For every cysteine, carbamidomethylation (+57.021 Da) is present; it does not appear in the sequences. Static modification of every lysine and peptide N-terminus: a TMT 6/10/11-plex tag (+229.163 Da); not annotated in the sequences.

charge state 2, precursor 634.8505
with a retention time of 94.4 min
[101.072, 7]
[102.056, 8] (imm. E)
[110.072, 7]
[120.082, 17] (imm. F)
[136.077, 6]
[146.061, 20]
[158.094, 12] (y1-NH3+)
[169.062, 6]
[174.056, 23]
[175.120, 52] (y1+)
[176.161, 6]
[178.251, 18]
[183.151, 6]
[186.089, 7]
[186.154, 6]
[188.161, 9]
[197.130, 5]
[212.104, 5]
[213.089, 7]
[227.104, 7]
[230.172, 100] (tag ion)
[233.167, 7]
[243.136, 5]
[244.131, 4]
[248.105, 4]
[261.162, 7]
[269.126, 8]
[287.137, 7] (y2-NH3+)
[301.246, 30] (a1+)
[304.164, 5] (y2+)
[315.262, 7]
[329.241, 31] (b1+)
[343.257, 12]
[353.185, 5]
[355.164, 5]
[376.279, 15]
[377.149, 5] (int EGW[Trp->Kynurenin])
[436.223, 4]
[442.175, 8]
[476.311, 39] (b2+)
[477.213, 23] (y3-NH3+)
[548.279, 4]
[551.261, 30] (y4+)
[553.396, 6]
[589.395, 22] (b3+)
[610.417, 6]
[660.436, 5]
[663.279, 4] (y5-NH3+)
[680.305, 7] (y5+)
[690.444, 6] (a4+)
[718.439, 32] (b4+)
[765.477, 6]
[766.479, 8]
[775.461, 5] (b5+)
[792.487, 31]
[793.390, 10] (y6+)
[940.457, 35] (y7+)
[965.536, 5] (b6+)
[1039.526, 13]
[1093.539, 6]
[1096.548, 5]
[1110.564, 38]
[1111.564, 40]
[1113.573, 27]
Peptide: VFLEGW[Trp->Kynurenin]ER
Confidence: fairly confident
PTMs: oxidation to kynurenine on W6 | Elemental formula: C56[13C]4H90N13[15N]O16 | Bonds covered: 7 of 7 | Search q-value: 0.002 | From protein: Peptidase U32 (Dhaf_0229, B8G0M8) | Measured neutral mass: 1267.686 Da | Residues whose order the peaks leave open: none

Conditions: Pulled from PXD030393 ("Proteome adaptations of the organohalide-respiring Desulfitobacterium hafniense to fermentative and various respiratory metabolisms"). Organism: Desulfitobacterium hafniense DCB-2. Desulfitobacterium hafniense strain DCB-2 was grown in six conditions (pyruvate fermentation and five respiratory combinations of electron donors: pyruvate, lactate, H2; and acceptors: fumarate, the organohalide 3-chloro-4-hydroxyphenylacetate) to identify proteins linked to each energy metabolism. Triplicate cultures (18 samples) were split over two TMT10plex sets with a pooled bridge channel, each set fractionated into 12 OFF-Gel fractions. Recorded for this sample: strain: DCB-2; material: cells; extract: OFF-Gel peptide fraction; fraction: 02. Protease used: trypsin. Setup: Orbitrap Fusion Lumos, HCD.